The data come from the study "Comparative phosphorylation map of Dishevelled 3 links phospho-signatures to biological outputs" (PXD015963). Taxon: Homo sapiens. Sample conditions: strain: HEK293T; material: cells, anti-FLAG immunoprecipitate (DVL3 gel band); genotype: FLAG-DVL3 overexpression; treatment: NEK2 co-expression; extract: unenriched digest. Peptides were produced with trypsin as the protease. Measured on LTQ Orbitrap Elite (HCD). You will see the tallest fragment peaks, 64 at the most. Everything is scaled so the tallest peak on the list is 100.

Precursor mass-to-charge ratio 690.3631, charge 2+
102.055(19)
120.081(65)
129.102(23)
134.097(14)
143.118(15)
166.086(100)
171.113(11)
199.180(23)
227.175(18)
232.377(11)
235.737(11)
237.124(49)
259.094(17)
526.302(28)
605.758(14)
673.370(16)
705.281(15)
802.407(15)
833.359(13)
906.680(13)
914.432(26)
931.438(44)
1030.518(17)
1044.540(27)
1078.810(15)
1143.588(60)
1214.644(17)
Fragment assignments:
ion	m/z
y(1)+ +F	166.086
y(2)+ +A	237.124
b(2)+ +LL	227.175
b(5)+ +NNA	526.302
b(6)+ +F	673.370
b(7)+ +E	802.407
b(8)+ +E	931.438
b(9)+ +L	1044.540
b(10)+ +V	1143.588
b(11)+ +A	1214.644
b(8)-NH3+	914.432
a(2)+	199.180
internal VA-CO	143.118
internal VA	171.113
internal EE	259.094
Imm-E	102.055
Imm-F	120.081
Interpretation: LLNNAFEELVAF, 99%
Modifications: none | Monoisotopic mass: 1378.7133 Da | Error: -1.2 ppm | Bond coverage: 8 of 11 | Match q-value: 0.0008 | Species: Homo sapiens | Neutral mass: 1378.712 Da | Termini: one end was not made by the enzyme